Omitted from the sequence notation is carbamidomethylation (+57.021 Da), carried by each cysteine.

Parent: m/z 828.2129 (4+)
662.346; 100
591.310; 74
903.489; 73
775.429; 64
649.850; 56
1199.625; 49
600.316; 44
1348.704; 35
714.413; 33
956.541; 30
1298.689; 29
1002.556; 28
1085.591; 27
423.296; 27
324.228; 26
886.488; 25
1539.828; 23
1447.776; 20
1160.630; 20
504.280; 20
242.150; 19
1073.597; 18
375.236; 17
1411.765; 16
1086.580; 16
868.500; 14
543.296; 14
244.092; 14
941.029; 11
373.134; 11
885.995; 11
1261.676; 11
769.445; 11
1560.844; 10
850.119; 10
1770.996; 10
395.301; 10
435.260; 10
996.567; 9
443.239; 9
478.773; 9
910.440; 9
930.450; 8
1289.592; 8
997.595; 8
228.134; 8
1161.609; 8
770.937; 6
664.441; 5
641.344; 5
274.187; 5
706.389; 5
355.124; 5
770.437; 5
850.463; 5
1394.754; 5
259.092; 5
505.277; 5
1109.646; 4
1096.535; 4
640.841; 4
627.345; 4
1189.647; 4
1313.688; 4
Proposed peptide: KGTVTNILEENVLQPLLVSTSAVQLASETVR [99%]
PTMs: none | Formula: C144H249N39O49 | Precursor mass error: +1.0 ppm | Bonds covered: 21 of 30 | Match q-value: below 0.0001 | Protein match: T-complex protein 1 subunit delta (NEMVEDRAFT_v1g176357, A7T288) | Organism: Nematostella vectensis | Measured neutral mass: 3308.822 Da
Marked peaks:
662.346; 100 <y6>
591.310; 74 <y5>
903.489; 73 <y8>
775.429; 64 <y7>
649.850; 56 <b12 2+>
1199.625; 49 <b11>
600.316; 44 <b11 2+>
1348.704; 35 <y13>
714.413; 33 <b7>
956.541; 30 <b9>
1298.689; 29 <b12>
1002.556; 28 <y9>
1085.591; 27 <b10>
423.296; 27 <int PLLV>
324.228; 26 <int PLL>
886.488; 25 <?>
1539.828; 23 <b14>
1447.776; 20 <y14>
1160.630; 20 <y11>
504.280; 20 <y4>
242.150; 19 <int LQ>
1073.597; 18 <y10>
375.236; 17 <y3>
1411.765; 16 <b13>
1086.580; 16 <?>
868.500; 14 <?>
543.296; 14 <b10 2+>
244.092; 14 <int EN>
941.029; 11 <y18-H2O 2+>
373.134; 11 <int EEN>
885.995; 11 <y17 2+>
1261.676; 11 <y12>
769.445; 11 <?>
1560.844; 10 <y15>
850.119; 10 <?>
1770.996; 10 <y17>
395.301; 10 <?>
435.260; 10 <?>
996.567; 9 <?>
443.239; 9 <y8-H2O 2+>
478.773; 9 <b9 2+>
910.440; 9 <?>
930.450; 8 <?>
1289.592; 8 <?>
997.595; 8 <?>
228.134; 8 <int NI>
1161.609; 8 <?>
770.937; 6 <?>
664.441; 5 <?>
641.344; 5 <b12-NH3 2+>
274.187; 5 <y2>
706.389; 5 <b13 2+>
355.124; 5 <int EEN-H2O>
770.437; 5 <?>
850.463; 5 <?>
1394.754; 5 <b13-NH3>
259.092; 5 <int EE>
505.277; 5 <?>
1109.646; 4 <?>
1096.535; 4 <?>
640.841; 4 <b12-H2O 2+>
627.345; 4 <?>
1189.647; 4 <?>
1313.688; 4 <?>

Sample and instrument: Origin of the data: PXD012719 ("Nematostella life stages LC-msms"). The sample was taken from Nematostella vectensis. Cleavage enzyme: trypsin. Acquired on Q Exactive with HCD.